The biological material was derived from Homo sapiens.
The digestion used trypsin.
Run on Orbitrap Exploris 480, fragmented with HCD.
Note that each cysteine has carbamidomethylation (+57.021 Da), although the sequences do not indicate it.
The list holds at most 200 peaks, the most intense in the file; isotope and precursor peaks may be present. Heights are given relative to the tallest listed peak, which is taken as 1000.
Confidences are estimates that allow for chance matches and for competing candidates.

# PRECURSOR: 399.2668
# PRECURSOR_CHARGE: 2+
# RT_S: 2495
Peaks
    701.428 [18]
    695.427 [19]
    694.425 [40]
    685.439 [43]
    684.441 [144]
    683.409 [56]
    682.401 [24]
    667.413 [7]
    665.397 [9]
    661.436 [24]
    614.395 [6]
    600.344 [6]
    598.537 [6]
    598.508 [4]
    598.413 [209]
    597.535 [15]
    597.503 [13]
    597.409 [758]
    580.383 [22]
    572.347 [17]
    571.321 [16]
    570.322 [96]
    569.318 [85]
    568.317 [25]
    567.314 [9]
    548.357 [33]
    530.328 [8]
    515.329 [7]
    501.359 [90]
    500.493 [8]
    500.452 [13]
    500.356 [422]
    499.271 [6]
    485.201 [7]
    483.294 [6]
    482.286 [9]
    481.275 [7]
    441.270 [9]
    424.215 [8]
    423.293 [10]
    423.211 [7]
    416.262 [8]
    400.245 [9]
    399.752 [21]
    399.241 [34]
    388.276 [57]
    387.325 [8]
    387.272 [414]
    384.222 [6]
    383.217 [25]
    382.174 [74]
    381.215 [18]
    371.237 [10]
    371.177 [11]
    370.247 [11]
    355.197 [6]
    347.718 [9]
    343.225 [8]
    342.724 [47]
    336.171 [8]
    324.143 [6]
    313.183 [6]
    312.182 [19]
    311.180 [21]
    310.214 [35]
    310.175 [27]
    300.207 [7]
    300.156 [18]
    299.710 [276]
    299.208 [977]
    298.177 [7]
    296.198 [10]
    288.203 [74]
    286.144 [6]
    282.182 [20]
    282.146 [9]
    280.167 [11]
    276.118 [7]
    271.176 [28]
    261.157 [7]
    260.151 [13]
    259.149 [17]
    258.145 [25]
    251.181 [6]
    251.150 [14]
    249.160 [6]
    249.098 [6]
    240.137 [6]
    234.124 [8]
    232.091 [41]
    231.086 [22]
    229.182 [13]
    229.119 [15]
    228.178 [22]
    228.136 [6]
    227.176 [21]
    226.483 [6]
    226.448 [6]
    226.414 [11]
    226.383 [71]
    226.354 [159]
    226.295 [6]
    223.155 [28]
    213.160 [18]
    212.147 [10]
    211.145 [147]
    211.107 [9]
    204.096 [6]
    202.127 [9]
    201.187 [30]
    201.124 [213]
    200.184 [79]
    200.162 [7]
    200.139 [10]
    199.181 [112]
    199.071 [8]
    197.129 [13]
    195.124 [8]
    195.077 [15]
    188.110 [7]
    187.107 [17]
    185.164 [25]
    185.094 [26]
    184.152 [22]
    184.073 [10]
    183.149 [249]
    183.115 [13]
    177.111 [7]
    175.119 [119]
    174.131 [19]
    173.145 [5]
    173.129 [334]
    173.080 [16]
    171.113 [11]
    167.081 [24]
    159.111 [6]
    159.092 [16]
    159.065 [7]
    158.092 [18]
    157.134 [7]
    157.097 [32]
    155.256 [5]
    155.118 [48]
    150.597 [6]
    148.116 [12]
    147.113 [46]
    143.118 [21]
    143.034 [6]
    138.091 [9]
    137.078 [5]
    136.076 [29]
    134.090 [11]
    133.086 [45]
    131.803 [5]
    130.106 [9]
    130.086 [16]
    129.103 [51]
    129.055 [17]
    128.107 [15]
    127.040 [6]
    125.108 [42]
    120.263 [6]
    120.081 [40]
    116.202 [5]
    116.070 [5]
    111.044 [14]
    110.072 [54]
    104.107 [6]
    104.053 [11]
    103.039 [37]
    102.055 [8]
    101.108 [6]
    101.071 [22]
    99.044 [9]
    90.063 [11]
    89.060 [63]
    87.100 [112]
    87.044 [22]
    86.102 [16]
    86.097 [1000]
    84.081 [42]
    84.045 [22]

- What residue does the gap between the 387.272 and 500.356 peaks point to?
  The gap amounts to 113.084; the matching residue is leucine or isoleucine (L/I) at residue mass 113.084.

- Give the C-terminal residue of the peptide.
  Residue: arginine (R).

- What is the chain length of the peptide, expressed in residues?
  Peptide length = 7 residues.

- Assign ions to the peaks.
  86.097 is imm L/I, 87.100 is imm L/I isotope, 157.097 is internal SP-CO, 158.092 is y1-NH3, 167.081 is internal SP-H2O, 173.129 is a2, 174.131 is a2 isotope, 175.119 is y1, 183.115 is b2-H2O, 183.149 is internal PL-CO, 184.152 is internal PL-CO isotope, 185.094 is internal SP, 185.164 is internal LV-CO, 201.124 is b2, 202.127 is b2 isotope, 211.145 is internal PL, 212.147 is internal PL isotope, 213.160 is internal LV, 271.176 is y2-NH3, 280.167 is b3-H2O, 288.203 is y2, 298.177 is b3, 299.208 is y5++, 299.710 is y5++ isotope, 310.214 is internal PLV, 342.724 is y6++, 343.225 is y6++ isotope, 370.247 is y3-NH3, 387.272 is y3, 388.276 is y3 isotope, 500.356 is y4, 501.359 is y4 isotope, 580.383 is y5-NH3, 597.409 is y5, 598.413 is y5 isotope, 667.413 is y6-NH3, 684.441 is y6, 685.439 is y6 isotope

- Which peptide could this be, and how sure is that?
  LSPLVLR
Assignment confidence: confident, 99%
Not ruled out: none

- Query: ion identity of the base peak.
  The ion at m/z 86.097 is imm L/I, corresponding to the immonium ion of leucine or isoleucine.

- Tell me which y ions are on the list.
  y1, y2, y3, y4, y5 and y6.